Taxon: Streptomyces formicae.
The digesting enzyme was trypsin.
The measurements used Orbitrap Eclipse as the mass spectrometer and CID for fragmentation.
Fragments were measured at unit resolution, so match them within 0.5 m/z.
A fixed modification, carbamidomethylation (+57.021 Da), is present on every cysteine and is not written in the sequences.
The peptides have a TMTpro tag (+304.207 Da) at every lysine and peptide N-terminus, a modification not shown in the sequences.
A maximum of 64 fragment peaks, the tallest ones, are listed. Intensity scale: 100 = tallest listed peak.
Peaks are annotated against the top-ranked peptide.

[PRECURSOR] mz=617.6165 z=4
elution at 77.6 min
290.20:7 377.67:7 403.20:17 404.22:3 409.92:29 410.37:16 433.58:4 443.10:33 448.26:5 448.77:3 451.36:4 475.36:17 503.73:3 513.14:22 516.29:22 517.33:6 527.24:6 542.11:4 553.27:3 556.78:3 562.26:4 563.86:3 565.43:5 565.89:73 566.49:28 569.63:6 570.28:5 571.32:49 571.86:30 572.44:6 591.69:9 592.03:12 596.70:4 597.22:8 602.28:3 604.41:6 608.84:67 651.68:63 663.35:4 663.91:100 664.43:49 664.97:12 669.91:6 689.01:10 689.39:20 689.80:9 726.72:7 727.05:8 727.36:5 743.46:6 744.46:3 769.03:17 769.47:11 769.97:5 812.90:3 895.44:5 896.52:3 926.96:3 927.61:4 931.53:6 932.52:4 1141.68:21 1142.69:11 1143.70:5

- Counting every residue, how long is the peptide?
  16 amino acid residues.

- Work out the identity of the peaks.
  290.20  y(2)
403.20  y(3)
404.22  y(3) isotope
516.29  y(4)
517.33  y(4) isotope
565.89  b(4)(2+)
571.32  y(10)(2+)
663.91  b(6)(2+)
743.46  y(6)
744.46  y(6) isotope
769.03  b(8)(2+)
931.53  y(8)
932.52  y(8) isotope
1141.68  y(10)
1142.69  y(10) isotope

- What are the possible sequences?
  TYEKPVPISTQVLLDR
Certainty: very high
Lower-ranked matches: -

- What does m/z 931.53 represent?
  That's y(8) at m/z 931.53, in other words the last 8 residues (STQVLLDR), charge 1+.

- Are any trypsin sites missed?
  Zero.

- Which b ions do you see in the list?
  b4, b6 and b8.